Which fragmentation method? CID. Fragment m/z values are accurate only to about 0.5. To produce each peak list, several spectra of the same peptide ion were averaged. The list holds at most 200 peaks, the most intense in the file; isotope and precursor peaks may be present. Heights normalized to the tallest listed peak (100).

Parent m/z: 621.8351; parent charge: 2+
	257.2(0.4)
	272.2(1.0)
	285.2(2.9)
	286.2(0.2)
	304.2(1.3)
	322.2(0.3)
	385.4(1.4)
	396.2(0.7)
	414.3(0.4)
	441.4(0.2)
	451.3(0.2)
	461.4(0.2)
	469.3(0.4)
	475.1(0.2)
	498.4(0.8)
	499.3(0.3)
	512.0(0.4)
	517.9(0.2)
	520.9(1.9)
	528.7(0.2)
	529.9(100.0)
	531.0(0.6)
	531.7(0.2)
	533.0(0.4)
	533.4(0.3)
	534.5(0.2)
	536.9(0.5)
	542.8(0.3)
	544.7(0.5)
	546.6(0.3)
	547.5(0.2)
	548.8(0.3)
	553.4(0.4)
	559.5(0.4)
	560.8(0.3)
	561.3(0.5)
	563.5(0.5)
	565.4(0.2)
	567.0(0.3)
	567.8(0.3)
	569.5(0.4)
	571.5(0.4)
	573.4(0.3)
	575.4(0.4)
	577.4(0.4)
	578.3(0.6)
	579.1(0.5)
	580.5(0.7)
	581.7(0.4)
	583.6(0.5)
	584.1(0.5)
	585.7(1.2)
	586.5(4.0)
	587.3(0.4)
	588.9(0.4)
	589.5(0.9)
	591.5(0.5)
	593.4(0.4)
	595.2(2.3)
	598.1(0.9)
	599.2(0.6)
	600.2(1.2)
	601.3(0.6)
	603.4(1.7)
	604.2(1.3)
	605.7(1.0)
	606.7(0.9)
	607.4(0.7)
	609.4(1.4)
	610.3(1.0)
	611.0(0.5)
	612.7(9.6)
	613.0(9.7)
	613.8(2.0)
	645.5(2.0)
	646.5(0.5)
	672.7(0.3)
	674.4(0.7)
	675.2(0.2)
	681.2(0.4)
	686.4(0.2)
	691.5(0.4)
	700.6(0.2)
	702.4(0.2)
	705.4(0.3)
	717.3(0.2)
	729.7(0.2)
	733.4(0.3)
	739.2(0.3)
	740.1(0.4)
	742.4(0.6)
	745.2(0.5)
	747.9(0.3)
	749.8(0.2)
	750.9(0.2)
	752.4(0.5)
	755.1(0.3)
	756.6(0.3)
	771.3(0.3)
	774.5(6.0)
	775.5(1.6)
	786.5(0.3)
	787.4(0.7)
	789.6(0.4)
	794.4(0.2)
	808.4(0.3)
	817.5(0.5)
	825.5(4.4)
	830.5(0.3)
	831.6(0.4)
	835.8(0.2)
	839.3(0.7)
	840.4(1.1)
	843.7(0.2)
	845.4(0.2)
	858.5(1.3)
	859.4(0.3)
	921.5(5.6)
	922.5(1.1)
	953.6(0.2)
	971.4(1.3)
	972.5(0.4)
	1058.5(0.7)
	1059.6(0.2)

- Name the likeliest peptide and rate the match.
  SPHFEFILPR
Certainty: 99%
Alternatives: nothing close

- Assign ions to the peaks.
  - 529.9: y8++
- 613.0: precursor-H2O++
- 774.5: y6
- 921.5: y7
- 645.5: y5
- 775.5: y6 13C
- 922.5: y7 13C
- 646.5: y5 13C

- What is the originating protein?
  Acetolactate synthase, mitochondrial (ilv1, P36620), residues 123 to 132.

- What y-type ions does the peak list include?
  y5, y6, y7 and y8.